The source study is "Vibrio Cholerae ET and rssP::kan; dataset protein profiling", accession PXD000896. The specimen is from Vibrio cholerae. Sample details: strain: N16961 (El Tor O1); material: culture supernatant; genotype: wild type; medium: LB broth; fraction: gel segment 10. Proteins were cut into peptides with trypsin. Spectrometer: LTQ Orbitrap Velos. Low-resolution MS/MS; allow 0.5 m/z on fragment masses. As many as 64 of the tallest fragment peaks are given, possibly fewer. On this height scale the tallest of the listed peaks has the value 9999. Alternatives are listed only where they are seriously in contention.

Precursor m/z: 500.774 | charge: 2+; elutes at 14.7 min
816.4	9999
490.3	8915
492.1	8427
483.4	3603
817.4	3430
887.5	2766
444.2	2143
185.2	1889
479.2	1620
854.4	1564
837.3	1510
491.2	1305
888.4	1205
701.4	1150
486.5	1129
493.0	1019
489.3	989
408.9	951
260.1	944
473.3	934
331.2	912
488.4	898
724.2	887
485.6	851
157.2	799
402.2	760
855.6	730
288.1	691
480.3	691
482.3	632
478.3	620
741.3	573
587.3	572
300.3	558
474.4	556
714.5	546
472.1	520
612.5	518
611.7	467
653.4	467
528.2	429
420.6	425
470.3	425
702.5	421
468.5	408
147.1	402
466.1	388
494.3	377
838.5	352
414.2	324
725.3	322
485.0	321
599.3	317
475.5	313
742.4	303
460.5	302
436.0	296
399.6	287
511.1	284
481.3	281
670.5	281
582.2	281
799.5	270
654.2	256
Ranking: {"IADNNAAAIK": 0.99}
Modifications: none
Formula: C42H73N13O15
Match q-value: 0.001
Order not shown by the fragments: none
Peak labels: 147.1 (y1); 157.2 (a2); 185.2 (b2); 260.1 (y2); 331.2 (y3); 402.2 (y4); 408.9 (y8^2); 414.2 (b4); 444.2 (y9^2); 473.3 (y5); 492.1 (p-H2O^2); 511.1 (b5-NH3); 528.2 (b5); 582.2 (b6-NH3); 587.3 (y6); 599.3 (b6); 701.4 (y7); 702.5 (y7+i); 724.2 (b8-NH3); 725.3 (b8-NH3+i); 741.3 (b8); 742.4 (b8+i); 799.5 (y8-NH3); 816.4 (y8); 817.4 (y8+i); 854.4 (b9); 855.6 (b9+i); 887.5 (y9); 888.4 (y9+i)